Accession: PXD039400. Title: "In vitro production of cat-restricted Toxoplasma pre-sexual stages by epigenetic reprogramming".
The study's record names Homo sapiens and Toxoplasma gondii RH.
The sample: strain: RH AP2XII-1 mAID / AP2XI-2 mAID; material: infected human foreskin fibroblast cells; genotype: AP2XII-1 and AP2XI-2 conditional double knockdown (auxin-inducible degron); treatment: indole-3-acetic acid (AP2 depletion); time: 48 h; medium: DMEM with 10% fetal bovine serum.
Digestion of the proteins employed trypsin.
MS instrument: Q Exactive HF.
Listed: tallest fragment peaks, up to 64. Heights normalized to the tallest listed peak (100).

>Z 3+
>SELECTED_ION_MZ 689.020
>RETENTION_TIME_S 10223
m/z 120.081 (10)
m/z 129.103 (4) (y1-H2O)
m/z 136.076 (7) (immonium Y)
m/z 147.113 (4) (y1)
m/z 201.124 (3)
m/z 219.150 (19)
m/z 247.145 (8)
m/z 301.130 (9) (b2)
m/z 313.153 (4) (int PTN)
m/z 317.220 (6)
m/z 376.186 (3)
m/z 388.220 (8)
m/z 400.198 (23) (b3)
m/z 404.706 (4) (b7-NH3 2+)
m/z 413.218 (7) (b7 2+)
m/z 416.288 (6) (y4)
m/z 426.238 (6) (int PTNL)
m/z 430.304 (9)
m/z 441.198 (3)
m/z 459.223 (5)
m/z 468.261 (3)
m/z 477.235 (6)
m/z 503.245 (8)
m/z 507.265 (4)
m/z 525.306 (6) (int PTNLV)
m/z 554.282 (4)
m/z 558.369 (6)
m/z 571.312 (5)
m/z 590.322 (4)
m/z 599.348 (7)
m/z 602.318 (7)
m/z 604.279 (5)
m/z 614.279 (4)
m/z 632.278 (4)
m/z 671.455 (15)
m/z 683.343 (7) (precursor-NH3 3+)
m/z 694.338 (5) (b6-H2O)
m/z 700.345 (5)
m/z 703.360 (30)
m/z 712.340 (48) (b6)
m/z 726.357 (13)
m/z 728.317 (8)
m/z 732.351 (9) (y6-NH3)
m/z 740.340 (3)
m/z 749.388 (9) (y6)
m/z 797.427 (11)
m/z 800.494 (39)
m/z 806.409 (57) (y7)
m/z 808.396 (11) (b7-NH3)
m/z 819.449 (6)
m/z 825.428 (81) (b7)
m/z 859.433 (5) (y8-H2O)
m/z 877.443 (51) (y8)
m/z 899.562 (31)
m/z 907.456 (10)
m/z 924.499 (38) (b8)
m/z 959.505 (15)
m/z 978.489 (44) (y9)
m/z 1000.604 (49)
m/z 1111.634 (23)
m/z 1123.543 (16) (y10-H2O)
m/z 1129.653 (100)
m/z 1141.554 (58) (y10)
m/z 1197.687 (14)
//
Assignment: YHVPTNLVYTAGW[Dioxidation]DGIVK (85%)
Molecular formula: C96H141N23O28; Monoisotopic mass: 2064.0316 Da; Intensity explained: 50%; Backbone bonds with an ion: 11 of 17; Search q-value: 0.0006; Protein: Mitotic checkpoint protein BUB3, putative (BN1205_006410, B9PQ50); Protein positions: 102-119; Precursor neutral mass: 2064.038 Da